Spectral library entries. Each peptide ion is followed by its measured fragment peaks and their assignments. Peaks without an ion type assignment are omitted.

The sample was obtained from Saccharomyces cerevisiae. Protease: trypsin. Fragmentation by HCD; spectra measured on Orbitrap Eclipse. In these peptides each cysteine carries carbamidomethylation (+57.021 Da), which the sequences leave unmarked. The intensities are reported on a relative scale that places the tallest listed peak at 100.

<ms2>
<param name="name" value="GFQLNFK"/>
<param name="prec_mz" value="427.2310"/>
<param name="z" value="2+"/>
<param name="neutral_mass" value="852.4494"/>
<mz>177.102 205.097 214.154 228.134 234.123 242.149 262.121 276.133 276.170 294.181 333.155 356.193 375.206 391.199 398.725 408.225 503.263 504.276 521.309 632.344 649.369</mz>
<int>100.00 10.46 2.55 9.05 7.08 5.40 2.21 2.97 3.16 24.06 5.38 6.05 1.89 10.63 2.13 27.59 4.42 2.82 36.18 47.17 35.28</int>
<ion>"a2" "b2" "QL-CO internal" "LN internal" "NF-CO internal" "QL internal" "NF internal" "FQ internal" "y2-H2O" "y2" "b3" "QLN internal" "LNF internal" "y3-NH3" "y6^2" "y3" "FQLN internal" "y4-NH3" "y4" "y5-NH3" "y5"</ion>
</ms2>
Conf.: 0.99

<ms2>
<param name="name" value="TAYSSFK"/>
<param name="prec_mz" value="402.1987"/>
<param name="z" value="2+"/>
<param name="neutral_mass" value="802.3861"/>
<mz>155.081 173.092 294.181 343.161 381.212 468.244 613.300 631.307 702.345</mz>
<int>9.71 44.21 36.34 12.59 25.53 45.66 7.34 100.00 26.49</int>
<ion>"b2-H2O" "b2" "y2" "y6-NH3^2" "y3" "y4" "y5-H2O" "y5" "y6"</ion>
</ms2>
Conf.: 0.99

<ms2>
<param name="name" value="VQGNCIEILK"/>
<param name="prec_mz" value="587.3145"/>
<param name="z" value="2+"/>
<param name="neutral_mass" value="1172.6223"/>
<mz>200.139 211.107 228.134 260.196 285.156 373.281 502.323 528.779 537.783 615.410 775.440 889.481 929.474 946.500 1057.536 1074.562</mz>
<int>19.24 11.83 28.10 7.93 2.35 5.91 8.69 15.01 4.98 4.20 5.99 4.82 3.28 100.00 12.48 4.02</int>
<ion>"a2" "b2-NH3" "b2" "y2" "b3" "y3" "y4" "y9-H2O^2" "y9^2" "y5" "y6" "y7" "y8-NH3" "y8" "y9-NH3" "y9"</ion>
</ms2>
Conf.: 0.99

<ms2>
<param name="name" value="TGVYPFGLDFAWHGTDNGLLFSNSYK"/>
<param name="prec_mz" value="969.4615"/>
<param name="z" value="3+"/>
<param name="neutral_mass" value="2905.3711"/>
<mz>159.076 159.091 258.144 393.213 421.205 530.260 598.283 745.347 858.432 978.963 1121.526 1142.568 1143.569 1195.059 1234.590 1243.590 1415.681 1552.734 1553.730</mz>
<int>18.89 22.29 87.01 15.61 9.20 13.33 26.41 24.20 16.79 10.03 30.64 13.18 14.58 18.45 15.56 100.00 29.22 19.70 24.22</int>
<ion>"b2" "imm W" "b3" "a4" "b4" "PFGLD internal" "y5" "y6" "y7" "y17^2" "y20^2" "y10" "y10 13C" "y21^2" "y22-H2O^2" "y22^2" "y13" "y14" "y14 13C"</ion>
</ms2>
Conf.: 0.99